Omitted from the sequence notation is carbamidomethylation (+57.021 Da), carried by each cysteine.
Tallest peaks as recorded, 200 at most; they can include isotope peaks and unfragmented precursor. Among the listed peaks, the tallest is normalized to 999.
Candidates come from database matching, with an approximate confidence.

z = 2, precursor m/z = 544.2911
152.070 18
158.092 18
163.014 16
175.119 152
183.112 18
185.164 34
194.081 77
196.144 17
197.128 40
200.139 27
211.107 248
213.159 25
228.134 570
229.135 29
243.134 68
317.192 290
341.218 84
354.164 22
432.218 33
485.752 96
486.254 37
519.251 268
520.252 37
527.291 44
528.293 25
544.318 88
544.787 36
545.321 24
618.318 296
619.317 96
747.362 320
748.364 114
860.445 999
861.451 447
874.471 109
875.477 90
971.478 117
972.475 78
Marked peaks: y8+ = 860.445; b2+ = 228.134; y8+ iso1 = 861.451; y7+ = 747.362; y6+ = 618.318; y3+ = 317.192; y5+ = 519.251; b2-NH3+ = 211.107; y1+ = 175.119; y9-NH3+ = 971.478; y7+ iso1 = 748.364; y9-H2O++ = 485.752; y6+ iso1 = 619.317; b3+ = 341.218; y9-NH3+ iso1 = 972.475; int(LE) = 243.134; y9-H2O++ iso1 = 486.254; y5+ iso1 = 520.252; y4+ = 432.218; b2+ iso1 = 229.135; a2+ = 200.139; y1-NH3+ = 158.092
Suggested sequence: VQLEVSDAAR
Certainty: 99%
Could also be: none in contention
Modifications: none | Share of listed intensity explained: 87% | Bonds covered: 7 of 9 | Species: Pseudomonas aeruginosa | Measured neutral mass: 1086.568 Da | Stretches of unproven order: V1-Q2

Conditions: The sample was obtained from Pseudomonas aeruginosa PAO1. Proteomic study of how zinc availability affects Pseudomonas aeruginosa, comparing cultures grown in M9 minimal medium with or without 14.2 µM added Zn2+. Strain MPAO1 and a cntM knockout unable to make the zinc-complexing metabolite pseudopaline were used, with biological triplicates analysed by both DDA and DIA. Recorded for this sample: material: cells; medium: M9 minimal medium; time: 16 h (mid-log phase). The digestion used trypsin. The measurements were made on Q Exactive.